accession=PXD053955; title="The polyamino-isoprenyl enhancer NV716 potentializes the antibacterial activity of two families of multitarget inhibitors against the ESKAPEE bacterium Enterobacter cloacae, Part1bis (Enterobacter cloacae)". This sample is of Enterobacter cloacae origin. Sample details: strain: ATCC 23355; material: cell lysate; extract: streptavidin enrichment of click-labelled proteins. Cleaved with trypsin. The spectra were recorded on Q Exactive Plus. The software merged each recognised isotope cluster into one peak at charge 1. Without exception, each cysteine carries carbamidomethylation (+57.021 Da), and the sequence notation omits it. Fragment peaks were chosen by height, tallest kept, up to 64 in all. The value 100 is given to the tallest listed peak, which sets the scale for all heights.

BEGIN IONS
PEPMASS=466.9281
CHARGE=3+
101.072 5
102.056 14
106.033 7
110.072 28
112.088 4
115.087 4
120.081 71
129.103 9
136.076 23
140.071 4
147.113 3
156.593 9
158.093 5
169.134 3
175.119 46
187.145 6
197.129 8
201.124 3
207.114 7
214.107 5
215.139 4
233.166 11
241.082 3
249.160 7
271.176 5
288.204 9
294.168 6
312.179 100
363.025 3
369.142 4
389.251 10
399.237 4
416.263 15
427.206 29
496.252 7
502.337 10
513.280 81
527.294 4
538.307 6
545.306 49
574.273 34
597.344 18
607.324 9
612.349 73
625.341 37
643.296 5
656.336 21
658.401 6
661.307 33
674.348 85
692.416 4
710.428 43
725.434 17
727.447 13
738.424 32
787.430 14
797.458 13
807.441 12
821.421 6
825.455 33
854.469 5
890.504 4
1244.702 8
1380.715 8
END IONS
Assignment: QRLDVLEEQLR
Conf.: 50%
Also possible: QRIDVLEEQLR, 50%
These differ only by I and L, which have the same mass.
Interpreted peaks (top candidate): 674.348 -> y5; 513.280 -> b4; 612.349 -> b5; 545.306 -> y4; 175.119 -> y1; 656.336 -> y5-H2O; 725.434 -> b6; 416.263 -> y3; 787.430 -> y6; 102.056 -> Imm-E; 288.204 -> y2; 496.252 -> b4-NH3; 101.072 -> a1; 158.093 -> y1-NH3; 854.469 -> b7; 271.176 -> y2-NH3; 399.237 -> y3-NH3; 527.294 -> y4-H2O; 112.088 -> Imm-R-NH3